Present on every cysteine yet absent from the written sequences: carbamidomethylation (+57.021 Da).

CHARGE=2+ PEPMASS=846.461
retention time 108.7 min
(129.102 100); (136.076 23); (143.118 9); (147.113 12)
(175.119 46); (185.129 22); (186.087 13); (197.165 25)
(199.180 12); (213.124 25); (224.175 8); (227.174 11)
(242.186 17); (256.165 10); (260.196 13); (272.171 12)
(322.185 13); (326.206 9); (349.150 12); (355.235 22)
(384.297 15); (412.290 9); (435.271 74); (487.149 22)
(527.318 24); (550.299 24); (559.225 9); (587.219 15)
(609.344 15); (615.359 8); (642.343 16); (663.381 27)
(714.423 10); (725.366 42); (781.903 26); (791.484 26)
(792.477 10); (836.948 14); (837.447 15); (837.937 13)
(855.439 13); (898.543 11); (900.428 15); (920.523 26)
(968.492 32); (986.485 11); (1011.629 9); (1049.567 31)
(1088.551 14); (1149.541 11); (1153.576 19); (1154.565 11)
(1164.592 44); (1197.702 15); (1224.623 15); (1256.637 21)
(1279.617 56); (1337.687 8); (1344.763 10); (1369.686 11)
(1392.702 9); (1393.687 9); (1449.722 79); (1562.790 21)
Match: KIGLDDEEKLDLFR at M+1
Reliability: 90%
Matched intensity: 53% | Observed mass: 1690.907 Da (M+1 peak) | Order not fixed by the main ion series: none
Labelled peaks: 175.119 (y1), 322.185 (y2), 435.271 (y3), 550.299 (y4), 663.381 (y5), 791.484 (y6), 920.523 (y7), 1049.567 (y8), 1164.592 (y9), 1279.617 (y10), 1392.702 (y11), 1449.722 (y12), 725.366 (y12++), 1562.790 (y13), 781.903 (y13++), 242.186 (b2), 412.290 (b4), 527.318 (b5), 642.343 (b6), 900.428 (b8), 1256.637 (b11), 224.175 (b2-H2O), 384.297 (a4), 836.948 (prec-H2O++), 837.447 (prec-NH3++)
Looks chimeric with: ILQLAGQPFDHSPIR (2+), giving 227.174 (b2), 355.235 (b3), 609.344 (y5), 968.492 (y8), 1153.576 (y10)

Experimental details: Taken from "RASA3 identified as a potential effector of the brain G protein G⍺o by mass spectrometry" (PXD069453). Sampled organism(s): Mus musculus. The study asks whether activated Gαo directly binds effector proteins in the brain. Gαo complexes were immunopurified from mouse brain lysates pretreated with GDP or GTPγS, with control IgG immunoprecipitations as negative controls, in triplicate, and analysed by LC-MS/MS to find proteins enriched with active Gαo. The sample: material: whole brain lysate immunoprecipitate; treatment: control IgG IP; extract: gel plug in-gel tryptic digest. The proteins were cleaved with trypsin. Setup: Q Exactive Plus, HCD.